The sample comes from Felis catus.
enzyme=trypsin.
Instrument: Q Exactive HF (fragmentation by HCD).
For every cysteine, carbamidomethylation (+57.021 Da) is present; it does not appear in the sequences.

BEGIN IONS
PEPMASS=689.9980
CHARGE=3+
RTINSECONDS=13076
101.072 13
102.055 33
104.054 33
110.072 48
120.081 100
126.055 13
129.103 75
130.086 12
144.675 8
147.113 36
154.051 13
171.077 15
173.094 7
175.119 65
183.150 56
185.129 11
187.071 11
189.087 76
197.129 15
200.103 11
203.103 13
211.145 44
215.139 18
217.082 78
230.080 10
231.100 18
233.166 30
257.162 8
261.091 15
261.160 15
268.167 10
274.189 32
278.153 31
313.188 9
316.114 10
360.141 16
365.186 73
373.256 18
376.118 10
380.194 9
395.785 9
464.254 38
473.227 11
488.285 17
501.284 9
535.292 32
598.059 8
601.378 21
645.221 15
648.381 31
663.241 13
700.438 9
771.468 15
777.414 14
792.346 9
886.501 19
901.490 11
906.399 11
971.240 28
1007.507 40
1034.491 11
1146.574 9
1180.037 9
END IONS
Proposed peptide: SEMEDALTAITEELAVSMK (confidence 0.99)
Elemental formula: C86H146N20O34S2
Theoretical neutral mass: 2066.9752 Da
Error: -1.5 ppm
Explained intensity: 45%
Bonds covered: 9 of 18
Taxon: Felis catus
Measured neutral mass: 2066.972 Da
Identified fragments:
  102.055 Imm-E
  104.054 Imm-M
  129.103 y1-H2O
  130.086 y1-NH3
  147.113 y1
  189.087 a2
  217.082 b2
  278.153 y2
  316.114 internal EDA
  360.141 internal TEE
  365.186 y3
  376.118 internal MED
  464.254 y4
  473.227 internal ITEE
  535.292 y5
  645.221 b6-H2O
  648.381 y6
  777.414 y7
  1007.507 y9
  1034.491 parent^2